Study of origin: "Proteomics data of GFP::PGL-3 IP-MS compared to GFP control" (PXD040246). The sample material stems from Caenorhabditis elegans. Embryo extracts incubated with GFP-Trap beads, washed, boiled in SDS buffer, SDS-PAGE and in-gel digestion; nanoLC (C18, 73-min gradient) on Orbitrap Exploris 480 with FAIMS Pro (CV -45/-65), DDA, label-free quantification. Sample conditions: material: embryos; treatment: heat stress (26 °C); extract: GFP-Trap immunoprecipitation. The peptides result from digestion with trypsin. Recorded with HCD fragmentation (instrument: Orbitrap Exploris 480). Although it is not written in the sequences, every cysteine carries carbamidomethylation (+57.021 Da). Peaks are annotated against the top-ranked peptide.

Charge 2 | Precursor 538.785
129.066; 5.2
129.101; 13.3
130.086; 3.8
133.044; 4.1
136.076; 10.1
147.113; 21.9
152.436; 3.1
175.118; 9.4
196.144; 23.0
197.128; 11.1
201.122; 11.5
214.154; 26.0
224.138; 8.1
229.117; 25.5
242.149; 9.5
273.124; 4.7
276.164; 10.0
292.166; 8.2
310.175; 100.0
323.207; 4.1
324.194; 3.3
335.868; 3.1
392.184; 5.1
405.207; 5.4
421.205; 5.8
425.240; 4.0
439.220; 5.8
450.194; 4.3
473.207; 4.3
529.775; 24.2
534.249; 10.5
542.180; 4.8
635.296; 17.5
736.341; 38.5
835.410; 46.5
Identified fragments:
y1: 175.118
VT internal: 201.122
a2: 214.154
b2-18: 224.138
b2: 242.149
y2: 276.164
b3-18: 323.207
y3: 405.207
b4-17: 425.240
prec-18^2: 529.775
y4: 534.249
y5: 635.296
y6: 736.341
y7: 835.410
Plausible peptides:
  QIVTTEETR: 99%
Chemical formula: C44H77N13O18 | Calculated mass: 1075.5510 Da | Matched intensity: 45% | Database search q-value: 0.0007 | Protein match: Serine/threonine-protein phosphatase 6 regulatory subunit (saps-1, B2D6K9) | Residues: 96-104 | Taxon: Caenorhabditis elegans | Neutral mass: 1075.555 Da